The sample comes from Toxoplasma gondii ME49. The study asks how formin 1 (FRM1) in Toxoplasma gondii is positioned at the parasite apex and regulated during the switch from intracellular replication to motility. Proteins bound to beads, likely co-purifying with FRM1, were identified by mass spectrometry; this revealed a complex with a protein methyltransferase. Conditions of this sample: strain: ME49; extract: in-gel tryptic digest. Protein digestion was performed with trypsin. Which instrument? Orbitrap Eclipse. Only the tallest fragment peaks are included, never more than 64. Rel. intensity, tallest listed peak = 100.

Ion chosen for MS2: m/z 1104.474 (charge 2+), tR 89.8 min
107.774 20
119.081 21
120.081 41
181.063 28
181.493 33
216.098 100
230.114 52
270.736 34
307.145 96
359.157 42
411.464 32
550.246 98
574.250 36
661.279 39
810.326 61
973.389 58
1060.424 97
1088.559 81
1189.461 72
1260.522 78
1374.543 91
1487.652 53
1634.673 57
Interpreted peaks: 307.145 is y2 +C(cam)K, 550.246 is y4 +GW, 810.326 is y6 +ME, 973.389 is y7 +Y, 1060.424 is y8 +S, 1189.461 is y9 +E, 1260.522 is y10 +A, 1374.543 is y11 +N, 1487.652 is y12 +L, 1634.673 is y13 +F, 216.098 is b2 +SQ, 574.250 is b5 +TQE, 661.279 is y5-H2O, 230.114 is internal QT, 359.157 is internal TQE, 120.081 is Imm-F
Match: SQTQEFLNAESYMEGWC(cam)K, 0.99
Chemical formula: C95H138N24O33S2 | Monoisotopic mass: 2206.9300 Da | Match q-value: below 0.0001 | Source protein: C3H1-type domain-containing protein (TGME49_306400, S8G6X4) | Measured neutral mass: 2206.933 Da | Stretches of unproven order: S1-Q2, T3-E5, M13-E14, G15-W16, C17-K18